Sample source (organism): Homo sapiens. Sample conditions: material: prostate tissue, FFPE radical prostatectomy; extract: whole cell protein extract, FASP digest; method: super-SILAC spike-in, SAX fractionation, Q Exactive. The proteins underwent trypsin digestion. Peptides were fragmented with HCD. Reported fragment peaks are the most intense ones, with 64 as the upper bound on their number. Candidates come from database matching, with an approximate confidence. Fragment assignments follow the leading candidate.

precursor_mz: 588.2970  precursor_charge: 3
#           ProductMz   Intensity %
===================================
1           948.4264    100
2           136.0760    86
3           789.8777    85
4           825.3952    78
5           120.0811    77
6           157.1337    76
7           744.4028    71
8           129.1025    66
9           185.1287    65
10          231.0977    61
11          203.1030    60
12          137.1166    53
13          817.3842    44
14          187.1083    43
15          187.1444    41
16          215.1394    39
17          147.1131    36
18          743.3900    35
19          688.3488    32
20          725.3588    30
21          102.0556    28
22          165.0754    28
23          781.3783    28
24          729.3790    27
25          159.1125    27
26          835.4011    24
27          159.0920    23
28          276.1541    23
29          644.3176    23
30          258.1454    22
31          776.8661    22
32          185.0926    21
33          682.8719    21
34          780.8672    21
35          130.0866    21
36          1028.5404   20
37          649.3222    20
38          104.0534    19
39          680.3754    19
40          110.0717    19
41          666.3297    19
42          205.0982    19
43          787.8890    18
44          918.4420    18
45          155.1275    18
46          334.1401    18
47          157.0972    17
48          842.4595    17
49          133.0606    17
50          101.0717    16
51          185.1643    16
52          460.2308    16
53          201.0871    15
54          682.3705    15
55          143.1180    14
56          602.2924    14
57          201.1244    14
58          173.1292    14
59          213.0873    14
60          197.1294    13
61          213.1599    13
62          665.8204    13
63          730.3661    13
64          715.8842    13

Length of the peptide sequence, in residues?
It has 14 residues.

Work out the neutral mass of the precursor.
By the relation M = (m/z − 1.00728) × 3, M is 1761.869 Da.

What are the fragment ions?
101.0717 is Q immonium, 102.0556 is E immonium, 104.0534 is M immonium, 129.1025 is y1-H2O+, 130.0866 is y1-NH3+, 147.1131 is y1+, 157.1337 is a2+, 159.0920 is W immonium, 185.1287 is b2+, 203.1030 is y3++, 258.1454 is y2-H2O+, 276.1541 is y2+, 602.2924 is y9-NH3++, 649.3222 is y5+, 665.8204 is y10-H2O++, 725.3588 is y11++, 780.8672 is y12-H2O++, 789.8777 is y12++, 817.3842 is y6-H2O+, 825.3952 is y13++, 835.4011 is y6+

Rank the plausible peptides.
LAETQQEKWMLEEK - 0.99

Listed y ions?
y1, y2, y3, y5, y6, y11, y12 and y13.

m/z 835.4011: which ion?
The ion y6+ gives the peak at m/z 835.4011; it corresponds to the last 6 residues (WMLEEK), charge 1+.

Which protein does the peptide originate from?
GRIP1-associated protein 1 (GRIPAP1, Q4V328), residues 715 to 728.

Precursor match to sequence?
Calculated m/z: 588.2942; error: +4.8 ppm.